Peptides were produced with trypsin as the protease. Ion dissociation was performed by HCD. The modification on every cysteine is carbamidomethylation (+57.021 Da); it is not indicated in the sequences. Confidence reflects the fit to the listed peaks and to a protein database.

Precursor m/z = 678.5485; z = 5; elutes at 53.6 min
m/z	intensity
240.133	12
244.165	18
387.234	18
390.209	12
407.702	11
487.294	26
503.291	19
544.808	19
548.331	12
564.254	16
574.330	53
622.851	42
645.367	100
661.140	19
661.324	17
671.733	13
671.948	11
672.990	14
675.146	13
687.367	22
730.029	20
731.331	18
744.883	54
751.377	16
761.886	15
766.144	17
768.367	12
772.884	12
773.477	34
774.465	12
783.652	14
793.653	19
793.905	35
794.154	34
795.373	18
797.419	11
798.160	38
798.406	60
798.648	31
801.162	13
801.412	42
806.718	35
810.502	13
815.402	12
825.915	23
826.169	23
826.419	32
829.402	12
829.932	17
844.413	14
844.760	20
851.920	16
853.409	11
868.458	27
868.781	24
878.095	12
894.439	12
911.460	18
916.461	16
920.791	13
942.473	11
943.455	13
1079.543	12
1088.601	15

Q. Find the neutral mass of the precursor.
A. Neutral mass: 3387.706 Da; formula: (m/z − 1.00728) × 5.

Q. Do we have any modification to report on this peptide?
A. No.

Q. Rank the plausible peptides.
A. AQEEAKEAEMSRKELGLDEGVDSLKAAIQSR
Confidence: confident, 99%

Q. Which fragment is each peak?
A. y3 (390.209); y4 (503.291); y5 (574.330); y6 (645.367); y7 (773.477); y7^2 (387.234); y9^2 (487.294); y10 (1088.601); y10^2 (544.808); y12^2 (622.851); y13^2 (687.367); y14^2 (744.883); y16^2 (829.932); y23^3 (844.760); y24^3 (868.458); y25^3 (911.460); b16^2 (894.439); b7-18 (768.367); b17-17^2 (942.473); prec-17^5 (675.146)

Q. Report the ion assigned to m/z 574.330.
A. m/z 574.330 represents y5, namely the last 5 residues (AIQSR), charge 1+.

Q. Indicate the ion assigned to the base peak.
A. m/z 645.367 is due to y6, that is, the last 6 residues (AAIQSR), charge 1+.

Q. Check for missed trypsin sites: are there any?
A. 4 skipped, after K6, R12, K13 and K25.

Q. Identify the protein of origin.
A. DnaJ homolog subfamily C member 9 (DNAJC9, Q8WXX5), residues 193 to 223.